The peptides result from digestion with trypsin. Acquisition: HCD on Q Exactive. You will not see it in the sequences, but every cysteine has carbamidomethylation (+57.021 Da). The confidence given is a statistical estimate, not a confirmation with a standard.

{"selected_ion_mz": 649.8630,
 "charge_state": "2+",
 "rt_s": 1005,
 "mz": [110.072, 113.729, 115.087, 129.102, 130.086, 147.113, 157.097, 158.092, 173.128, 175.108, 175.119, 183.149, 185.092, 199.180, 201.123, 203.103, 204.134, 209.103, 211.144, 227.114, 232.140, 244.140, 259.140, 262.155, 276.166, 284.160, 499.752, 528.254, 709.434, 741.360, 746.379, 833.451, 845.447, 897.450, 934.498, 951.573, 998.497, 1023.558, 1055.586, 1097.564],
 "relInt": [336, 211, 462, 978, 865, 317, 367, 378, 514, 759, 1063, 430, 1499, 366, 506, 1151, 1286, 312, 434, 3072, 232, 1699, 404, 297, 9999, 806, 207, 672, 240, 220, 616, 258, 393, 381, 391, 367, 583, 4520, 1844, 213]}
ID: SRPLVGVAQDTR
Estimated probability: 99%
Formula: C54H95N19O18
Monoisotopic mass: 1297.7102 Da
Precursor error: +0.9 ppm
Explained intensity: 67%
Bond coverage: 6 of 11
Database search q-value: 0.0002
Species: Coprothermobacter proteolyticus
Precursor neutral mass: 1297.711 Da
Residues whose order the peaks leave open: S1-R2, P3-L4, G6-V7, A8-D10
Peak identities: y2 = 276.166 | b10 = 1023.558 | b2-NH3 = 227.114 | y10 = 1055.586 | b2 = 244.140 | y1 = 175.119 | int VG-CO = 129.102 | y7 = 746.379 | int PL = 211.144 | int PL-CO = 183.149 | y2-NH3 = 259.140 | y8 = 845.447 | y1-NH3 = 158.092 | int VG = 157.097 | b7 = 709.434